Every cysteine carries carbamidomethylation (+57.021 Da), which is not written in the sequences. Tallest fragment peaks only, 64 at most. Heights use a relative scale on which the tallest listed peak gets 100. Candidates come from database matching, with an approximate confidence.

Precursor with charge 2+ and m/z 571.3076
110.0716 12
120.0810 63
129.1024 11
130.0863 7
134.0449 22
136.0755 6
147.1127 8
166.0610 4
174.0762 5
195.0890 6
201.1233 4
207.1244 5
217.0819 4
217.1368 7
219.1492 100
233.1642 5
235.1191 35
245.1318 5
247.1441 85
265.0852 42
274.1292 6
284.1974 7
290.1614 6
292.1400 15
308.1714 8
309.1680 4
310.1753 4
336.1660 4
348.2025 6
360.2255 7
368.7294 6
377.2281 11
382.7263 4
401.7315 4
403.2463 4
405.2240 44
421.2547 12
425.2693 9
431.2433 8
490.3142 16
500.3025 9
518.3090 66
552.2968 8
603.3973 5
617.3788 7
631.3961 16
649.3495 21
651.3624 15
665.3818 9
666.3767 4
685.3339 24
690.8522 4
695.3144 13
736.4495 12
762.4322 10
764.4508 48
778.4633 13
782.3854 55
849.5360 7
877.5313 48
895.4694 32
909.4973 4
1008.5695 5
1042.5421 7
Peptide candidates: {"VFIPHGLIMD": 0.99}
PTMs: none
Molecular formula: C54H84N12O13S
Precursor error: +0.4 ppm
Cleavages seen: 8 of 9
Precursor neutral mass: 1140.601 Da
Order not shown by the fragments: H5-G6
Peaks accounted for:
110.0716 12 H immonium
120.0810 63 F immonium
129.1024 11 none
130.0863 7 none
134.0449 22 y(1)
136.0755 6 none
147.1127 8 none
166.0610 4 none
174.0762 5 none
195.0890 6 internal HG
201.1233 4 none
207.1244 5 internal PH-CO
217.0819 4 none
217.1368 7 internal IM-CO
219.1492 100 a(2)
233.1642 5 none
235.1191 35 internal PH
245.1318 5 internal IM
247.1441 85 b(2)
265.0852 42 y(2)
274.1292 6 none
284.1974 7 internal GLI
290.1614 6 none
292.1400 15 internal PHG
308.1714 8 internal HGL
309.1680 4 none
310.1753 4 none
336.1660 4 none
348.2025 6 internal IPH
360.2255 7 b(3)
368.7294 6 none
377.2281 11 none
382.7263 4 b(7) 2+
401.7315 4 none
403.2463 4 none
405.2240 44 internal IPHG
421.2547 12 internal HGLI
425.2693 9 none
431.2433 8 none
490.3142 16 none
500.3025 9 none
518.3090 66 internal PHGLI
552.2968 8 none
603.3973 5 none
617.3788 7 none
631.3961 16 none
649.3495 21 internal PHGLIM
651.3624 15 b(6)
665.3818 9 none
666.3767 4 none
685.3339 24 y(6)
690.8522 4 none
695.3144 13 none
736.4495 12 a(7)
762.4322 10 none
764.4508 48 b(7)
778.4633 13 none
782.3854 55 y(7)
849.5360 7 a(8)
877.5313 48 b(8)
895.4694 32 y(8)
909.4973 4 none
1008.5695 5 b(9)
1042.5421 7 y(9)

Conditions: Source species: Homo sapiens. Precursors were fragmented using HCD.